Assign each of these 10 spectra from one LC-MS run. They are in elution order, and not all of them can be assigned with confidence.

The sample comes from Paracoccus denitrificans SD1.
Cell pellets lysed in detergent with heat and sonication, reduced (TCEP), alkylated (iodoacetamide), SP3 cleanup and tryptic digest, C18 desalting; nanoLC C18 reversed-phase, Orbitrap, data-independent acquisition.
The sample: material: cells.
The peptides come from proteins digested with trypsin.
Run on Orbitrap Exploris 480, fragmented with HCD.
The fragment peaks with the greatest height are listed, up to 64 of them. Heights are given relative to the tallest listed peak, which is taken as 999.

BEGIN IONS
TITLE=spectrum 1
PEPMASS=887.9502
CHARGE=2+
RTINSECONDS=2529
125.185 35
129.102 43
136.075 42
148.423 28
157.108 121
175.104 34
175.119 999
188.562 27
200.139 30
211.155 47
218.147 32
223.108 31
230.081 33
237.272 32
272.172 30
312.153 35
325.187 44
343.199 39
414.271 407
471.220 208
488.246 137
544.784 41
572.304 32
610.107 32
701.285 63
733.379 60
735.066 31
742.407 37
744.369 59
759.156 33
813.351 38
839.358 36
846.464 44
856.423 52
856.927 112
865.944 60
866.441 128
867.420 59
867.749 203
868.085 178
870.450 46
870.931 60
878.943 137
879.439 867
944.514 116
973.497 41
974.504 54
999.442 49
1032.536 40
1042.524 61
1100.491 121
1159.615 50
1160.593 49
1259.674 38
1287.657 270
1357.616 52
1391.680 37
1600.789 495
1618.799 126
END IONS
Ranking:
* RVQYWLGQGAQPTDR, 0.99
Peak annotations: imm. Y 136.075, y1-18 157.108, y1 175.119, y4-17 471.220, y4 488.246, b9^2 544.784, b5 733.379, y7 744.369, b6 846.464, precursor-18^2 878.943, precursor-17^2 879.439, y10 1042.524, b10 1159.615, a11 1259.674, b11 1287.657, y12 1391.680, b14 1600.789, y14 1618.799

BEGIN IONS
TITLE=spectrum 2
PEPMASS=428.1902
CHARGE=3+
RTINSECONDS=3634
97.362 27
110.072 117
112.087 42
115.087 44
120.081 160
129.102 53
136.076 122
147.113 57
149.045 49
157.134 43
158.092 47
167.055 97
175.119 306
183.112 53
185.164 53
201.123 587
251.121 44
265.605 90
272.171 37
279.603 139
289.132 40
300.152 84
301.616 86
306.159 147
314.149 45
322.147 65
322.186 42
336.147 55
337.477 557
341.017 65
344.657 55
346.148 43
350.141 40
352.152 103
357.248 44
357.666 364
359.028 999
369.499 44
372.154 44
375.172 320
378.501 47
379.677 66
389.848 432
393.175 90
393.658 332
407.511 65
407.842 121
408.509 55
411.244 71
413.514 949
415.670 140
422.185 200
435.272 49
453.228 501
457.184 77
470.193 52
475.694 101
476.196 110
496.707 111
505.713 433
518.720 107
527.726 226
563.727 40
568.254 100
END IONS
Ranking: no confident match

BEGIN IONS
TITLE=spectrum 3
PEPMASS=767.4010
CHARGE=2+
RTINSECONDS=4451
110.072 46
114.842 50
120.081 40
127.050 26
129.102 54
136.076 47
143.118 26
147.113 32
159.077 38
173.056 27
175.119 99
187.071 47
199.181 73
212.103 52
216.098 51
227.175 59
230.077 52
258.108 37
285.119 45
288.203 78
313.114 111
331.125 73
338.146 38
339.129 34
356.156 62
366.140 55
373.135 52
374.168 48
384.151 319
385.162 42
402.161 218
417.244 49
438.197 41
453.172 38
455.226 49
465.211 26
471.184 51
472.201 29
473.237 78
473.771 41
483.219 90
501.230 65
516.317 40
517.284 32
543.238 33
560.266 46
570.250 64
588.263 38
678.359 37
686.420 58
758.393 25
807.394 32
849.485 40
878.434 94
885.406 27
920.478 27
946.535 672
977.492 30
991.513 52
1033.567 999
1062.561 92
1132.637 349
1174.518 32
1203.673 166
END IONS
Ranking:
* N[Deamidated]GGTAVSPYGLVELR, 0.99
Peak annotations: imm. Y 136.076, internal-GT 159.077, b2 173.056, y1 175.119, internal-GGT 216.098, b3 230.077, y2 288.203, b4-18 313.114, b4 331.125, a5 374.168, b5-18 384.151, b5 402.161, y3 417.244, a6 473.237, y8^2 473.771, b6-18 483.219, b6 501.230, y4 516.317, y9^2 517.284, a7 560.266, b7-18 570.250, b7 588.263, y6 686.420, precursor-18^2 758.393, y7 849.485, y8 946.535, y9 1033.567, y10 1132.637, y11 1203.673

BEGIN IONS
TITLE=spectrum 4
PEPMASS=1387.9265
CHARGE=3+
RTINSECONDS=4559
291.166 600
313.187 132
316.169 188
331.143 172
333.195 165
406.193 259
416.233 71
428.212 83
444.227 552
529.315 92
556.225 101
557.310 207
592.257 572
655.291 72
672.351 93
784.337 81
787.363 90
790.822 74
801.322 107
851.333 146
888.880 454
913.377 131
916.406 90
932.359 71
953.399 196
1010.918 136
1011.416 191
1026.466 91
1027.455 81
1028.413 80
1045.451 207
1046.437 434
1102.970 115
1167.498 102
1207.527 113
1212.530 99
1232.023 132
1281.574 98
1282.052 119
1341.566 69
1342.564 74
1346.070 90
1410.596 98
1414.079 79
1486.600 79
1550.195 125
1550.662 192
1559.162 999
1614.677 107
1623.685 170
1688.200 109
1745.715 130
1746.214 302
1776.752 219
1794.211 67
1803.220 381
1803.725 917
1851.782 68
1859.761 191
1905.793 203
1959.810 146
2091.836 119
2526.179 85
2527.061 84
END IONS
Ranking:
* LMAQIDDEEPAEEEVEEIADEPVEEDRAESGDGEN[Deamidated]GSK, 0.99
Peak annotations: y3 291.166, internal-AQI 313.187, b3 316.169, internal-MAQ 331.143, y4 406.193, a4 416.233, internal-AQID 428.212, b4 444.227, a5 529.315, internal-PAEEE 556.225, b5 557.310, y6 592.257, internal-PAEEEV 655.291, b7 787.363, y15^2 790.822, y9 851.333, y17^2 888.880, b8 916.406, y18^2 953.399, y19^2 1010.918, y19^2 13C 1011.416, b9-17 1028.413, b9 1045.451, y20^2 1046.437, y21^2 1102.970, y22^2 1167.498, y12 1207.527, y23^2 1232.023, b12 1342.564, y25^2 1346.070, y26^2 1410.596, y29-17^2 1550.662, y29^2 1559.162, y30-18^2 1614.677, y30^2 1623.685, y31^2 1688.200, y32^2 1745.715, y32^2 13C 1746.214, y17 1776.752, y33-18^2 1794.211, y33^2 1803.220, y33^2 13C 1803.725, y34^2 1859.761, y18 1905.793, y20 2091.836

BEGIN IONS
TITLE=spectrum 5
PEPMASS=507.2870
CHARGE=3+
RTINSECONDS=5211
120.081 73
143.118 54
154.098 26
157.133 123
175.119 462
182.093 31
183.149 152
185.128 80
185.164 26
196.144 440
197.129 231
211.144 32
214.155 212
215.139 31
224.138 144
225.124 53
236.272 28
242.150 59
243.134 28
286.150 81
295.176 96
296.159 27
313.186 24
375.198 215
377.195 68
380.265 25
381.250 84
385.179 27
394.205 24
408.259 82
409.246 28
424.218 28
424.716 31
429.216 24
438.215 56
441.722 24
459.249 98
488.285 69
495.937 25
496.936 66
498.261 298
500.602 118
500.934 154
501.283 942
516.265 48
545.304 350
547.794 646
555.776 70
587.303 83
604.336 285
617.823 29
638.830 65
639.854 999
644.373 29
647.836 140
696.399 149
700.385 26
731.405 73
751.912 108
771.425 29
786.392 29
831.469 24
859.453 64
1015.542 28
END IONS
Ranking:
* QLAIVLESVGLAER, carrying a sodium ion in place of a proton (+21.982 Da) at an undetermined site, 0.90
Peak annotations: internal-LA-28 157.133, y1 175.119, internal-LA 185.128, a2 214.155, b2-18 224.138, b2-17 225.124, b2 242.150, y2-18 286.150, b3-18 295.176, b3-17 296.159, b3 313.186, y3 375.198, b4-18 408.259, b4-17 409.246, y8^2 441.722, y4 488.285, y9^2 498.261, precursor-18^3 501.283, y5 545.304, y10^2 547.794, y11^2 604.336, y12^2 639.854, y6 644.373, y13^2 696.399, y7 731.405, b8-17 859.453, b10-17 1015.542

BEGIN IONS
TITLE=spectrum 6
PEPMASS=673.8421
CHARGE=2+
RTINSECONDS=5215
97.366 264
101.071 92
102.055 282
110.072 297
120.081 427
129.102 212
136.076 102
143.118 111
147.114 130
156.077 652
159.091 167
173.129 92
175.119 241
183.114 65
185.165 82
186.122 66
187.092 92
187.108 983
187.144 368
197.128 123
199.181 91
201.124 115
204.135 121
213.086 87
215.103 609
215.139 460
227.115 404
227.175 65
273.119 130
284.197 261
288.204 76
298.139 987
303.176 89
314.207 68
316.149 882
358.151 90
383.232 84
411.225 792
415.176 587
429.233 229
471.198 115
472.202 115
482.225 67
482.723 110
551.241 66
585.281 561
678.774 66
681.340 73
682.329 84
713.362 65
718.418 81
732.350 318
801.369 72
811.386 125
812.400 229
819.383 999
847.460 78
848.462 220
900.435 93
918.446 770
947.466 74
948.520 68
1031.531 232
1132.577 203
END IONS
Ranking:
* DVTLVSFGIGMAH, 0.99
Peak annotations: imm. H 110.072, imm. F 120.081, y1 156.077, internal-VT-28 173.129, internal-VT-18 183.114, a2 187.108, internal-TL-28 187.144, internal-TL-18 197.128, internal-VT 201.124, b2 215.103, internal-TL 215.139, y2 227.115, b3-18 298.139, internal-VTL 314.207, b3 316.149, y3 358.151, b4-18 411.225, y4 415.176, b4 429.233, y6 585.281, y7 732.350, y8-18 801.369, y8 819.383, y9-18 900.435, y9 918.446, y10 1031.531, y11 1132.577

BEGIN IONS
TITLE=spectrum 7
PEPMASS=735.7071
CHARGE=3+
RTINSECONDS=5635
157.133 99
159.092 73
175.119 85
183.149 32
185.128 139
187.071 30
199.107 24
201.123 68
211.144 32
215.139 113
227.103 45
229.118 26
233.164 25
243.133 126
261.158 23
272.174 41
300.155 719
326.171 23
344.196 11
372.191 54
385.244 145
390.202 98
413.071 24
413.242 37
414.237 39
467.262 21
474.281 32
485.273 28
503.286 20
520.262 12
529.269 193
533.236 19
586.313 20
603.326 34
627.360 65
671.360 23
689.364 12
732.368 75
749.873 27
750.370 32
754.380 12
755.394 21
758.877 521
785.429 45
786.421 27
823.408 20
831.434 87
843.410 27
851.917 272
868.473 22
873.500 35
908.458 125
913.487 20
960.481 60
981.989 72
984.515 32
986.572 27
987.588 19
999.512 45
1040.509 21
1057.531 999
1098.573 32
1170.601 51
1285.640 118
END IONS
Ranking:
* ELFLWPINADAQGTPQQVR with a sodium ion in place of a proton (+21.982 Da) (unlocalised), 0.90
Peak annotations: imm. W 159.092, y1 175.119, a2 215.139, b2 243.133, b3-18 372.191, b3 390.202, b4-18 485.273, b4 503.286, internal-PINAD[Cation:Na] 533.236, y5 627.360, b5-18 671.360, b5 689.364, y14-18^2 749.873, y14-17^2 750.370, y14^2 758.877, y7 785.429, b6 786.421, y15-17^2 843.410, y15^2 851.917, y16^2 908.458, y8 913.487, y17^2 981.989, y9 984.515

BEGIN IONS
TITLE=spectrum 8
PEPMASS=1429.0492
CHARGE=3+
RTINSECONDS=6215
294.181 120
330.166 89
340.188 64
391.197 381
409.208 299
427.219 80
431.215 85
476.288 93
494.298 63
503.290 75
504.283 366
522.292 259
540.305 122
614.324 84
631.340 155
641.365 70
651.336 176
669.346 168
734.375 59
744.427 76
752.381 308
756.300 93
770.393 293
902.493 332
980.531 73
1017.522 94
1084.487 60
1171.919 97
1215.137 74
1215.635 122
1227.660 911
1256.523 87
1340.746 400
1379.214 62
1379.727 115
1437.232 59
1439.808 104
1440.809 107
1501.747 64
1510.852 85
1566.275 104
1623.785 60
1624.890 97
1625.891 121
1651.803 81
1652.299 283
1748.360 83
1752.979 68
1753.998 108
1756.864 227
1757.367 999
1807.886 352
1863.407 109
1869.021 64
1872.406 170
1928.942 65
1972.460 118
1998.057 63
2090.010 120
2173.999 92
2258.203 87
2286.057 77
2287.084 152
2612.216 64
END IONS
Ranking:
* EPISLETPIGDEEDSQLGDFIEDKN[Deamidated]AVLPLDSAIQENLK via the M+2 peak, 0.85
Peak annotations: internal-SLE 330.166, b3 340.188, b4-18 409.208, b4 427.219, internal-SLET 431.215, y4 503.290, b5-18 522.292, b5 540.305, y11^2 614.324, y5 631.340, b6-18 651.336, b6 669.346, y6 744.427, b7-18 752.381, b7 770.393, y8 902.493, b9 980.531, y9 1017.522, y22^2 1215.635, y11 1227.660, y12 1340.746, y25^2 1379.727, y26^2 1437.232, y13 1439.808, y13 13C 1440.809, y27^2 1501.747, y14 1510.852, y28^2 1566.275, y29^2 1623.785, y15 1625.891, y30^2 1652.299, y32-18^2 1748.360, y16 1753.998, y32^2 1757.367, y33^2 1807.886, y34-18^2 1863.407, y17 1869.021, y34^2 1872.406, y35^2 1928.942, y36^2 1972.460, y18 1998.057, y20 2258.203, b21 2286.057

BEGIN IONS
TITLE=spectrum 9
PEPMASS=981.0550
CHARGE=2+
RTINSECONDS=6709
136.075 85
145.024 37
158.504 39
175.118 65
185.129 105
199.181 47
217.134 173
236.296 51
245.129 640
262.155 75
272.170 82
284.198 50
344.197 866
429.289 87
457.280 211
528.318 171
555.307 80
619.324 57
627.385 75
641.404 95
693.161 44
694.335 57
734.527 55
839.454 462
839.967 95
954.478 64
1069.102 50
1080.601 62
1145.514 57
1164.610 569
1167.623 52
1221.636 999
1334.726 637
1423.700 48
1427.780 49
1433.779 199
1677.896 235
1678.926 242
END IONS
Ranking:
* LAVPFVIGPLN[Deamidated]GNLPWPR, 0.90
* LAVPFVIGPLNGN[Deamidated]LPWPR, 0.05
Peak annotations, taking the likeliest candidate: y1 175.118, b2 185.129, internal-PF-28 217.134, internal-PF 245.129, y2 272.170, b3 284.198, internal-VPF 344.197, internal-PFVI 457.280, b5 528.318, y4 555.307, b6 627.385, y7 839.454, y8 954.478, y10 1164.610, y11 1221.636, y12 1334.726, y13 1433.779, y15 1677.896

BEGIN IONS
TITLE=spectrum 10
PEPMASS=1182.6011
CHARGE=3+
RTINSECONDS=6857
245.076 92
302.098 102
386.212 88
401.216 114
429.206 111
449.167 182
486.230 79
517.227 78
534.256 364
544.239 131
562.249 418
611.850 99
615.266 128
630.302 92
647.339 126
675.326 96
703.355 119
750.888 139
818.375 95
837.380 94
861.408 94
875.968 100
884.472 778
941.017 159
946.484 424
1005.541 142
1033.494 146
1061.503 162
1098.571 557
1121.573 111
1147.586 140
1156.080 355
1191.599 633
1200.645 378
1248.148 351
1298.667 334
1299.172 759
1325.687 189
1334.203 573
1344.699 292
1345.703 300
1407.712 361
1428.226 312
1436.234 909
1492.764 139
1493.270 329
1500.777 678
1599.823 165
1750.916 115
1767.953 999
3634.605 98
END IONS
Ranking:
* LDEGFLGFATIADADELPAVGVGLIDKDMSVRPN, 0.99
Peak annotations: internal-DE 245.076, internal-DEG 302.098, y3 386.212, internal-DEGF 449.167, a5 534.256, b5-18 544.239, b5 562.249, a6 647.339, b6 675.326, y6 703.355, y14^2 750.888, y7 818.375, b8-18 861.408, y17-17^2 875.968, y17^2 884.472, y18^2 941.017, y8 946.484, y19^2 1005.541, b10-18 1033.494, y9 1061.503, y21^2 1098.571, y22-17^2 1147.586, y22^2 1156.080, y23^2 1191.599, y24^2 1248.148, y25^2 1298.667, y25^2 13C 1299.172, y26-17^2 1325.687, y26^2 1334.203, y12 1344.699, y12 13C 1345.703, y27^2 1407.712, y28^2 1436.234, y29^2 1492.764, y29^2 13C 1493.270, y14 1500.777, y15 1599.823, y17-17 1750.916, y17 1767.953